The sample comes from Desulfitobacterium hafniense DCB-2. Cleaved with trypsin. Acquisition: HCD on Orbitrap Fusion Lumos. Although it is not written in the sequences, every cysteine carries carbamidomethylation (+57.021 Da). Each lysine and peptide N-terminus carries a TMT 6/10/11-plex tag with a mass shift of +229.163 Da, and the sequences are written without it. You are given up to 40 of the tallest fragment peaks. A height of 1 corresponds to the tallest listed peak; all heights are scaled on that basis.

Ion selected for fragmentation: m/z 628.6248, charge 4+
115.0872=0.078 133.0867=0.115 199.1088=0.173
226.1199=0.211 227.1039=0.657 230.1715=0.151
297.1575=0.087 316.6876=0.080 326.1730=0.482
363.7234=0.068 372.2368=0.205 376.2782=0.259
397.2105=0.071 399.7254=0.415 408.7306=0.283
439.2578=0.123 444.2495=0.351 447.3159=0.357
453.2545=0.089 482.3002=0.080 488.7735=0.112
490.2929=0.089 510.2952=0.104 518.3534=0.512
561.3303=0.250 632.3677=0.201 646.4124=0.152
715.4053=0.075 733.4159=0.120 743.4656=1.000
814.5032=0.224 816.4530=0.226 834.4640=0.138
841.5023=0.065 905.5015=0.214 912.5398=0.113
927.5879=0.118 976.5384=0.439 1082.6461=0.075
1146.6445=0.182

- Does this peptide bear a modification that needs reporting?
  Yes, modified as follows: oxidation on M2.

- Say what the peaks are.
  376.2782: y1 +K
447.3159: y2 +A
518.3534: y3 +A
646.4124: y4 +Q
743.4656: y5 +P
372.2368: y5²⁺
814.5032: y6 +A
927.5879: y7 +L
490.2929: b2 +LM[+15.9949]
561.3303: b3 +A
632.3677: b4 +A
733.4159: b5 +T
834.4640: b6 +T
905.5015: b7 +A
976.5384: b8 +A
1146.6445: b10 +LG
363.7234: y5-NH3²⁺
715.4053: b5-H2O
816.4530: b6-H2O
841.5023: b7-CH4SO
912.5398: b8-CH4SO
1082.6461: b10-CH4SO
199.1088: PE-CO internal
226.1199: PQ internal
227.1039: PE internal
297.1575: APQ internal
326.1730: PEV internal
397.2105: GLPE internal
439.2578: LPEV internal
510.2952: PEVLA internal
230.1715: tag ion

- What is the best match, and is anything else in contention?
  LM[+15.9949]AATTAALGLPEVLAPQAAK [99%]